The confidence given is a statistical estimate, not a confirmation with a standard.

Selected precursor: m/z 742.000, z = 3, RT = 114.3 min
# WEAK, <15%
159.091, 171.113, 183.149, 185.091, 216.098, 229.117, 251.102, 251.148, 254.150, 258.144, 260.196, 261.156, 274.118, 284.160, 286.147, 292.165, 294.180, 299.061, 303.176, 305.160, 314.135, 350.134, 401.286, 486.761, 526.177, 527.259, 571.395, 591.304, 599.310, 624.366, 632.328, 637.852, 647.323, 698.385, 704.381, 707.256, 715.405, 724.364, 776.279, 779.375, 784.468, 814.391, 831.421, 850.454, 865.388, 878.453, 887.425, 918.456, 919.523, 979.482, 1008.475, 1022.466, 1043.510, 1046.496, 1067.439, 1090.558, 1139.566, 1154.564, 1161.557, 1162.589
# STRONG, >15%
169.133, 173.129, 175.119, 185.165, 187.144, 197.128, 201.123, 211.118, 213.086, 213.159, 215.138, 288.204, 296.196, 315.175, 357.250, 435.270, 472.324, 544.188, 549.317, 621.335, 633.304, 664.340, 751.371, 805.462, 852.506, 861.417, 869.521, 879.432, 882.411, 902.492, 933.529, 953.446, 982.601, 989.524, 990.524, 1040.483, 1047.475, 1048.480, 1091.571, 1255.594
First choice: YKPDTN[Deamidated]DYSVSAMSDFVQR
How sure: moderate
Lower-ranked matches: YKPDTNDYSVSAMSDFVQR as its M+1 isotope, very low
The extra dalton could be deamidation or an isotope peak.
Measured neutral mass: 2222.978 Da
What each peak is (top candidate): 175.119 (y1), 258.144 (internal VSA), 286.147 (y2-NH3), 292.165 (b2), 303.176 (y2), 314.135 (internal PDT), 350.134 (internal SDF), 544.188 (internal PDTN[Deamidated]D), 549.317 (y4), 664.340 (y5), 707.256 (internal PDTN[Deamidated]DY), 751.371 (y6), 865.388 (y7-NH3), 882.411 (y7), 953.446 (y8), 1022.466 (y9-H2O), 1040.483 (y9), 1067.439 (b9-H2O)

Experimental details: The sample was taken from Schistosoma mansoni. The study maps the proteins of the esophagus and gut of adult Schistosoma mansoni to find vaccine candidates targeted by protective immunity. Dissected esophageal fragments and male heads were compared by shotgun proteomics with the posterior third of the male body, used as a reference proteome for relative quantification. Experimental condition: material: male head; time: adult, 45 days after mouse infection; sex: male. The proteins had been digested by trypsin.